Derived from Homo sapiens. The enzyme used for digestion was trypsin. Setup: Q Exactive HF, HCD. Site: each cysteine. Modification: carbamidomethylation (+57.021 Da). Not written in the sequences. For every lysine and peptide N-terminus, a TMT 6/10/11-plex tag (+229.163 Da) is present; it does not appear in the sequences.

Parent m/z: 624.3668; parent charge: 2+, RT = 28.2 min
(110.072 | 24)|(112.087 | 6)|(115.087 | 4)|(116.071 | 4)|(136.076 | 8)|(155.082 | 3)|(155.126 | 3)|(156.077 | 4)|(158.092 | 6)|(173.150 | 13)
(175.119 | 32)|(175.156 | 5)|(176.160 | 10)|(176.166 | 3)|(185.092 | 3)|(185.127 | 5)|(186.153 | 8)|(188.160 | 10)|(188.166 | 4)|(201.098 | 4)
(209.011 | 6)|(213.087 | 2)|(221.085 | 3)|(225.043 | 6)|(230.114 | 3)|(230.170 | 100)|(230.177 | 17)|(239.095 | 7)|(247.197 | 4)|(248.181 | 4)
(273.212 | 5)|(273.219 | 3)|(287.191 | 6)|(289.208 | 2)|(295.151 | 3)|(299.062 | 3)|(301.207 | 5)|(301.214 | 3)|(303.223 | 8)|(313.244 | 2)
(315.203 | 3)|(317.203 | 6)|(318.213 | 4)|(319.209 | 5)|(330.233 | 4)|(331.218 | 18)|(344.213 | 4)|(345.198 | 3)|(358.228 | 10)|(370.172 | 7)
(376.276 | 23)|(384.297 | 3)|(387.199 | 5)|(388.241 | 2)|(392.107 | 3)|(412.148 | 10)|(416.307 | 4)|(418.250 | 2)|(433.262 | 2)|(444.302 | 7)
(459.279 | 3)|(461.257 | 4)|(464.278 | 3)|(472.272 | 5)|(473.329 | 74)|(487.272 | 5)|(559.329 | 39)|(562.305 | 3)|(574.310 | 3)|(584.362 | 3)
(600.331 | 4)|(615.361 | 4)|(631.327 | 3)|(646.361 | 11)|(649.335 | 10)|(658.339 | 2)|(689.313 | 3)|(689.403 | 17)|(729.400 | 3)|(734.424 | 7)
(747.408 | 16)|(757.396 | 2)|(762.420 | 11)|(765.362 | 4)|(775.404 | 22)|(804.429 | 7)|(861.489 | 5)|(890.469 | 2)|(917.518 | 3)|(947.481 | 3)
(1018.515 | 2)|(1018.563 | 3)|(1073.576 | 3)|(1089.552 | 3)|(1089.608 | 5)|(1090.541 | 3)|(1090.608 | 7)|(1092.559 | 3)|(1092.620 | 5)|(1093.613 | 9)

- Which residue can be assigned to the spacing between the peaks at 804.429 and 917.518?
  The gap equals 113.089 and corresponds to leucine or isoleucine (L/I), which has a residue mass of 113.084.

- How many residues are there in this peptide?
  Length: 7 residues.

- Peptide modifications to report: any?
  Modifications to report: none.

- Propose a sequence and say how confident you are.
  TLDSEPK 99%

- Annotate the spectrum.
  230.170: whole tag | 303.223: a_1 | 331.218: b_1 | 376.276: y_1 | 416.307: a_2 | 444.302: b_2 | 473.329: y_2 | 559.329: b_3 | 584.362: y_3-H2O | 615.361: p-H2O^2+ | 646.361: b_4 | 689.403: y_4 | 747.408: a_5 | 757.396: b_5-H2O | 775.404: b_5 | 804.429: y_5 | 917.518: y_6

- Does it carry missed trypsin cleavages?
  Missed cleavages: none.